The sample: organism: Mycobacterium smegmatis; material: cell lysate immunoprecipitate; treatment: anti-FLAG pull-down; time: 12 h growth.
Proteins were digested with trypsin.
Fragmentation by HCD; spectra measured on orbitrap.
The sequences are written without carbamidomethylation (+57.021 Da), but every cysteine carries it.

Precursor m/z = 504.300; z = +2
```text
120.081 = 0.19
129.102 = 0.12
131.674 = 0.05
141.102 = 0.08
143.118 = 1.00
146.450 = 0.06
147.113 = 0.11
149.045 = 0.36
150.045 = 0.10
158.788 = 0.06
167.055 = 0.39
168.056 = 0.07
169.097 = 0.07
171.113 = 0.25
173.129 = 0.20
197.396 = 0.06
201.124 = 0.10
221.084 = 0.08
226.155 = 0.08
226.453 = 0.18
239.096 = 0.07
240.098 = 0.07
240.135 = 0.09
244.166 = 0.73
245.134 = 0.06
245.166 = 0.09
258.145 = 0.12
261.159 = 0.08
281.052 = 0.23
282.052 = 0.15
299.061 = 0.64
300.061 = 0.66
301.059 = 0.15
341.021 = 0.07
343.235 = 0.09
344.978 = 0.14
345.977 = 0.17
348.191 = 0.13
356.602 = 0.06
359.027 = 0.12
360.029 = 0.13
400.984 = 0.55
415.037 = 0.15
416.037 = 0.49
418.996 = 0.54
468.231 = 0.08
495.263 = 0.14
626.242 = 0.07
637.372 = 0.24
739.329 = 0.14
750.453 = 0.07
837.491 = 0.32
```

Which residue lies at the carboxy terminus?
Lysine, i.e. K.

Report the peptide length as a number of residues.
9 residues.

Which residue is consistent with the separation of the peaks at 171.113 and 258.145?
They sit 87.032 apart, and that matches serine (S) (residue mass 87.032).

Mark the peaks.
m/z 143.12: a2
m/z 244.17: y2
m/z 837.49: y7
m/z 171.11: b2
m/z 637.37: y5
m/z 120.08: imm(F)
m/z 495.26: int SLFF
m/z 348.19: int SLF
m/z 258.15: b3
m/z 129.10: y1-18
m/z 147.11: y1
m/z 343.24: y3
m/z 240.14: b3-18
m/z 226.16: y2-18
m/z 750.45: y6

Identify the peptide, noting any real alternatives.
GLSLFFVPK
Confidence: almost certain, 99%

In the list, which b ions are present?
b2 and b3.

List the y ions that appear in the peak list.
y1, y2, y3, y5, y6 and y7.

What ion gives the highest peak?
The identity of the m/z 143.118 peak is a2: the first 2 residues (GL), charge 1+, minus CO.